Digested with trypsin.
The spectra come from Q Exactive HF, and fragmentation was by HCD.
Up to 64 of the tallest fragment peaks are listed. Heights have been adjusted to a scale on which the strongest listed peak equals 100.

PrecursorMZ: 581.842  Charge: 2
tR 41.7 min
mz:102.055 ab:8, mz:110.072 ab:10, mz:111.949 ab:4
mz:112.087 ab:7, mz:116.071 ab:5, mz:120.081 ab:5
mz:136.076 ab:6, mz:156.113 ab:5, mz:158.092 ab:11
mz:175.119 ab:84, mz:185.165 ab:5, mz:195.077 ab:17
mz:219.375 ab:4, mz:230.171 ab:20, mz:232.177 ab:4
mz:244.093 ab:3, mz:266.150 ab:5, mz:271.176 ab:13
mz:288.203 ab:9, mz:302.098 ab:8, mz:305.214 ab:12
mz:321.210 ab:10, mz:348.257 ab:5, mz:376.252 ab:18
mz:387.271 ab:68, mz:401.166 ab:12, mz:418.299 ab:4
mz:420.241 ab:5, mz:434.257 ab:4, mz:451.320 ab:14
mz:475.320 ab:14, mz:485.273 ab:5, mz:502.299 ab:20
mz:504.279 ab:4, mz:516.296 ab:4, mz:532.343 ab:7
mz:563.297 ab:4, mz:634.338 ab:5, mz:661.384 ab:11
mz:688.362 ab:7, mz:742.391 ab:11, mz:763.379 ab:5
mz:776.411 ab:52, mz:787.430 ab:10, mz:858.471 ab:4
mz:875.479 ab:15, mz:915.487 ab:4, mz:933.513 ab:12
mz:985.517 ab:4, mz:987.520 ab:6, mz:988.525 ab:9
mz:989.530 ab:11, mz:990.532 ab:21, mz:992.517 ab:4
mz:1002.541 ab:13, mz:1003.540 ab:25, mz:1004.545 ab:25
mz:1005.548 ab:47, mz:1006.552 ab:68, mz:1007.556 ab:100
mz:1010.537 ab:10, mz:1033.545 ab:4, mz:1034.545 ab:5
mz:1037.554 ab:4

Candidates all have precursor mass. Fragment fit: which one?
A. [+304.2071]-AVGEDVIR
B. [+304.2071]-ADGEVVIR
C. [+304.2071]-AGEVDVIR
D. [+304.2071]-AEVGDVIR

The answer is A, [+304.2071]-AVGEDVIR. Ion types: b and y; matched: 12 for A, 7 for B, 9 for C and 9 for D.

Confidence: near certain, 99%
Identified fragments: y(1) (175.12), y(2) (288.20), y(3) (387.27), y(4) (502.30), y(6) (688.36), y(7) (787.43), b(1) (376.25), b(2) (475.32), b(3) (532.34), b(4) (661.38), b(5) (776.41), b(6) (875.48), y(1)-NH3 (158.09), y(2)-NH3 (271.18), y(4)-NH3 (485.27), a(1) (348.26), internal-GED (302.10), internal-VGED (401.17), immonium E (102.06), immonium R-NH3 (112.09), intact tag (305.21)